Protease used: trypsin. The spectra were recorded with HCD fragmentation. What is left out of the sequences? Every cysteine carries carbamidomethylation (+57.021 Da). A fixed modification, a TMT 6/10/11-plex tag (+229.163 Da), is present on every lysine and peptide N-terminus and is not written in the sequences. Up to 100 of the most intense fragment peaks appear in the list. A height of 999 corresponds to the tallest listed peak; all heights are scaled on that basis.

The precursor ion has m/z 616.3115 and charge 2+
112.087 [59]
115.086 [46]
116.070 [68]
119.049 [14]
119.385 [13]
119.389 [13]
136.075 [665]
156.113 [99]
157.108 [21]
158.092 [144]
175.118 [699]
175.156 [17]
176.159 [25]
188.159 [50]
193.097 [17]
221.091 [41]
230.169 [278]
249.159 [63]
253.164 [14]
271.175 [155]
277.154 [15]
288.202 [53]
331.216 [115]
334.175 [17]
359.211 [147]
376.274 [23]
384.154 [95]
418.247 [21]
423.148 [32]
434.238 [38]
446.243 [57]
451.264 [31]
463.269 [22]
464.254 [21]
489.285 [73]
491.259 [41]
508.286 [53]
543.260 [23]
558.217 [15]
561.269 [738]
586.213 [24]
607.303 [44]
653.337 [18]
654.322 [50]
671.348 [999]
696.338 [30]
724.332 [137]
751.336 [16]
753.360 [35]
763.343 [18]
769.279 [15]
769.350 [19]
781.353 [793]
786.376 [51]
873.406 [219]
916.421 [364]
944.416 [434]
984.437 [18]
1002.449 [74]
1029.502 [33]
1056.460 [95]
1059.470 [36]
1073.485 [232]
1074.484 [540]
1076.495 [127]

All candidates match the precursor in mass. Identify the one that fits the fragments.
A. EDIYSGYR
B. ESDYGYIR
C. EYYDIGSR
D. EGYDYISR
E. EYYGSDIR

Answer: B

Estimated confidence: 0.99
Marked peaks:
| m/z | ion |
|---|---|
| 112.087 | imm. R-NH3 |
| 136.075 | imm. Y |
| 157.108 | y1-H2O+ |
| 158.092 | y1-NH3+ |
| 175.118 | y1+ |
| 193.097 | YG-CO internal |
| 221.091 | YG internal |
| 230.169 | intact tag |
| 249.159 | YI-CO internal |
| 271.175 | y2-NH3+ |
| 277.154 | YI internal |
| 288.202 | y2+ |
| 331.216 | a1+ |
| 334.175 | GYI internal |
| 359.211 | b1+ |
| 384.154 | YGY internal |
| 418.247 | a2+ |
| 423.148 | SDYG internal |
| 434.238 | y3-NH3+ |
| 446.243 | b2+ |
| 451.264 | y3+ |
| 491.259 | y4-NH3+ |
| 508.286 | y4+ |
| 543.260 | b3-H2O+ |
| 561.269 | b3+ |
| 607.303 | precursor-H2O++ |
| 654.322 | y5-NH3+ |
| 671.348 | y5+ |
| 696.338 | a4+ |
| 724.332 | b4+ |
| 753.360 | a5+ |
| 763.343 | b5-H2O+ |
| 769.350 | y6-NH3+ |
| 781.353 | b5+ |
| 786.376 | y6+ |
| 873.406 | y7+ |
| 916.421 | a6+ |
| 944.416 | b6+ |